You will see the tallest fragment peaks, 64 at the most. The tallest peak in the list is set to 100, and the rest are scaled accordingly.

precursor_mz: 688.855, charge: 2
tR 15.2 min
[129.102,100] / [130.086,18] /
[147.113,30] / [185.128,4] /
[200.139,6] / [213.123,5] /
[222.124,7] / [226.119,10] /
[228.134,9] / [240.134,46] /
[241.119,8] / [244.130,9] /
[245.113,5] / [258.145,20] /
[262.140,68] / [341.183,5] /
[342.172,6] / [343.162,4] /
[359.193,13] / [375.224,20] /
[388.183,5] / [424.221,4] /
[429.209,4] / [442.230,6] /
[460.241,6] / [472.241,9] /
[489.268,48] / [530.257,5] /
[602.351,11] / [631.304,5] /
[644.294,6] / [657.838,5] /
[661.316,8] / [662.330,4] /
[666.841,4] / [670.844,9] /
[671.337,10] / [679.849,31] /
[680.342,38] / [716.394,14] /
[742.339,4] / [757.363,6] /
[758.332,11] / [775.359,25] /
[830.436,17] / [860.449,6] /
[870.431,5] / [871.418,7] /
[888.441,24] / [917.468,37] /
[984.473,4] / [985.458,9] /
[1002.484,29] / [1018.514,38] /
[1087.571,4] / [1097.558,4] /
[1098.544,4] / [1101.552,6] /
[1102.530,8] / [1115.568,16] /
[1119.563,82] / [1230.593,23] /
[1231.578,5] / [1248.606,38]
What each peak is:
* 147.113 = y1 +K
* 262.140 = y2 +D
* 375.224 = y3 +I
* 489.268 = y4 +N
* 602.351 = y5 +I
* 716.394 = y6 +N
* 830.436 = y7 +N
* 917.468 = y8 +S
* 1018.514 = y9 +T
* 1119.563 = y10 +T
* 1248.606 = y11 +E
* 258.145 = b2 +KE
* 359.193 = b3 +T
* 460.241 = b4 +T
* 661.316 = b6 +SN
* 775.359 = b7 +N
* 388.183 = b7^2
* 888.441 = b8 +I
* 1002.484 = b9 +N
* 1115.568 = b10 +I
* 1230.593 = b11 +D
* 129.102 = y1-H2O
* 130.086 = y1-NH3
* 244.130 = y2-H2O
* 245.113 = y2-NH3
* 472.241 = y4-NH3
* 1101.552 = y10-H2O
* 1102.530 = y10-NH3
* 1231.578 = y11-NH3
* 240.134 = b2-H2O
* 241.119 = b2-NH3
* 341.183 = b3-H2O
* 442.230 = b4-H2O
* 644.294 = b6-NH3
* 758.332 = b7-NH3
* 870.431 = b8-H2O
* 871.418 = b8-NH3
* 984.473 = b9-H2O
* 985.458 = b9-NH3
* 1097.558 = b10-H2O
* 1098.544 = b10-NH3
* 860.449 = a8
* 1087.571 = a10
* 679.849 = parent-H2O^2
* 680.342 = parent-NH3^2
* 200.139 = int(NI-CO)
* 228.134 = int(NI)
* 343.162 = int(NID)
* 429.209 = int(SNNI)
Proposed peptide: KETTSNNINIDK - 99%
Modifications: none; Chemical formula: C56H97N17O23; Calculated monoisotopic mass: 1375.6943 Da; Matched intensity: 92%; Cleavages seen: 11 of 11; Neutral mass: 1375.695 Da; Residues whose order the peaks leave open: none

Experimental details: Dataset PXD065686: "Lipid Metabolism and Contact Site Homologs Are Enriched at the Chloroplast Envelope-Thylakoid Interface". Taxonomy: Lathyrus oleraceus. Recorded for this sample: material: chloroplast membrane fraction; extract: sucrose gradient membrane fraction, in-gel tryptic digest. Protein digestion was performed with trypsin. Run on Orbitrap Eclipse.